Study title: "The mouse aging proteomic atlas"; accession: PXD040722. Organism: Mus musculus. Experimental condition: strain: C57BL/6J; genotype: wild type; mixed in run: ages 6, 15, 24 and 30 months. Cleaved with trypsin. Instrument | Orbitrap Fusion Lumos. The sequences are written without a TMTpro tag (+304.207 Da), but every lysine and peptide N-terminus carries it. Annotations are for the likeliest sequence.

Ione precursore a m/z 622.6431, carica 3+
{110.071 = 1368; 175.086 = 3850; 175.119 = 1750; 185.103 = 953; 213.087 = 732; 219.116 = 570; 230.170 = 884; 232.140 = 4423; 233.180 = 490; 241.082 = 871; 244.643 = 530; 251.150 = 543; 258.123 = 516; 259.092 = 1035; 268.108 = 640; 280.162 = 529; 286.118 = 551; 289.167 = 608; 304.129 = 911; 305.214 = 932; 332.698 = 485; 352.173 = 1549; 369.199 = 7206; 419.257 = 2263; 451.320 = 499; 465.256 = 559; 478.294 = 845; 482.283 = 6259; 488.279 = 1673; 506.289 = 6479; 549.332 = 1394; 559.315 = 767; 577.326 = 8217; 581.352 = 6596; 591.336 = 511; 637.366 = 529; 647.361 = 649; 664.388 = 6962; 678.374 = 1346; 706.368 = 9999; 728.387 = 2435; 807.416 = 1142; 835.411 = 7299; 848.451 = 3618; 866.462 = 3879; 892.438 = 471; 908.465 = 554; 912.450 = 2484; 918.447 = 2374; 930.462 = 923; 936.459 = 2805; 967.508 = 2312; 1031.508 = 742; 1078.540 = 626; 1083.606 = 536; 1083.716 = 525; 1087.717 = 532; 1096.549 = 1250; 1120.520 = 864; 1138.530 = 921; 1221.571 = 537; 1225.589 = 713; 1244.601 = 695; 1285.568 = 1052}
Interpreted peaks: 175.119 (y_1), 232.140 (y_2), 369.199 (y_3), 185.103 (y_3++), 482.283 (y_4), 581.352 (y_5), 728.387 (y_6), 930.462 (y_7), 1031.508 (y_8), 419.257 (b_1), 506.289 (b_2), 577.326 (b_3), 706.368 (b_4), 835.411 (b_5), 936.459 (b_6), 1138.530 (b_7), 1285.568 (b_8), 352.173 (y_3-NH3), 465.256 (y_4-NH3), 664.388 (y_6-CH4SO), 866.462 (y_7-CH4SO), 967.508 (y_8-CH4SO), 1096.549 (y_9-CH4SO), 1225.589 (y_10-CH4SO), 488.279 (b_2-H2O), 559.315 (b_3-H2O), 918.447 (b_6-H2O), 1120.520 (b_7-H2O), 1221.571 (b_8-CH4SO), 478.294 (a_2), 549.332 (a_3), 678.374 (a_4), 807.416 (a_5), 908.465 (a_6), 241.082 (internal EE-H2O), 251.150 (internal IH), 259.092 (internal EE), 286.118 (internal TW(+15.99)-H2O), 304.129 (internal TW(+15.99)), 110.071 (H immonium), 305.214 (whole tag)
Best candidate: NSAEETW(+15.99)M(+15.99)VIHGR, good, 90%
Molecular formula: C73[13C]7H125N21[15N]2O26S | Calculated mass: 1864.9062 Da | Mass error: +0.7 ppm | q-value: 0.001 | From protein: Cytochrome b5 type B (Cyb5b, Q9CQX2) | Protein positions: 32-44 | Order taken from the database: none